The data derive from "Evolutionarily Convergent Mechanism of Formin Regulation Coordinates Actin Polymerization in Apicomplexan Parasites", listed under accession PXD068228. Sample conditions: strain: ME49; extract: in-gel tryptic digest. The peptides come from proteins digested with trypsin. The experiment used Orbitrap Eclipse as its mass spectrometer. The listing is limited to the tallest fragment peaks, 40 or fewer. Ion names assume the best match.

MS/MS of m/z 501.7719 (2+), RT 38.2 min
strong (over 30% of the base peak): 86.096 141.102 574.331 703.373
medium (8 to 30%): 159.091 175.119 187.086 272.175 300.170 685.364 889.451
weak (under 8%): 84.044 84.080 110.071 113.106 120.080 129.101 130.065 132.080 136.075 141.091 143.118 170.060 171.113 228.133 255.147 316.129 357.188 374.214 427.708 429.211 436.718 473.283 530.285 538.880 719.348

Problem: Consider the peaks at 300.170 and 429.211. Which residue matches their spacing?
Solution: A residue mass of 129.043, that of glutamate (E), matches the observed gap of 129.041.

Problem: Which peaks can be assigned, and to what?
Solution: 175.119 -> y1, 374.214 -> y3, 473.283 -> y4, 574.331 -> y5, 703.373 -> y6, 889.451 -> y7, 300.170 -> b2, 429.211 -> b3, 357.188 -> y3-NH3, 685.364 -> y6-H2O, 436.718 -> y7-NH3 2+, 272.175 -> a2, 228.133 -> internal VQ, 316.129 -> internal WE, 84.044 -> immonium E-H2O, 86.096 -> immonium L/I, 159.091 -> immonium W

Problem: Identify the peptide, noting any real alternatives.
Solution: LWETVQAR
Confidence: firm